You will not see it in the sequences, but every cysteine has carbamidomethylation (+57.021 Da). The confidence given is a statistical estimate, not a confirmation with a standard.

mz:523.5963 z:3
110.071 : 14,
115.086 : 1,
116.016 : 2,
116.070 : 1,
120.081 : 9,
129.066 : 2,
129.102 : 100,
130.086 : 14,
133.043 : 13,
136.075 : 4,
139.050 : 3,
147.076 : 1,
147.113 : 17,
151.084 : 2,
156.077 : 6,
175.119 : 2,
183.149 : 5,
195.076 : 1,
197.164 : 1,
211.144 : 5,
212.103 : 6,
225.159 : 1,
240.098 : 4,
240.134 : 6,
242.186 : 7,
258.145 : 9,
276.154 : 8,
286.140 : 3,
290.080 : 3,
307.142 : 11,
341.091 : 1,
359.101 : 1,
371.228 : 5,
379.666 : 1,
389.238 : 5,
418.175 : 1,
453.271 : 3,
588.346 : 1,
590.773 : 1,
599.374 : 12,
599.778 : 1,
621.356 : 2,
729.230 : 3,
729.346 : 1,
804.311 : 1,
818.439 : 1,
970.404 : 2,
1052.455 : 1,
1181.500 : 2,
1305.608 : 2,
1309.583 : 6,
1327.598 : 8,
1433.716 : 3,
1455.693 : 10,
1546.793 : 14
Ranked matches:
* LKECCEKPLLEK plus a sodium ion in place of a proton (+21.982 Da), site not determined | 90%
Organism: Homo sapiens; Measured neutral mass: 1567.767 Da
Matched peaks: {"y1-H2O": 129.102, "y1-NH3": 130.086, "Imm-C(cam)": 133.043, "y1": 147.113, "b2-NH3": 225.159, "b2": 242.186, "y2-H2O": 258.145, "y2": 276.154, "y3-H2O": 371.228, "y3": 389.238, "internal CEK": 418.175, "internal PLLE": 453.271, "b9^2+": 590.773, "y5": 599.374, "b7": 970.404, "y10-H2O": 1309.583, "y10": 1327.598, "y11": 1455.693}

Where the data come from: Sample organism: Homo sapiens. Digest: trypsin. MS used: Q Exactive. These are deconvoluted peaks, so an ion of higher charge, the precursor included, can appear at its 1+ m/z.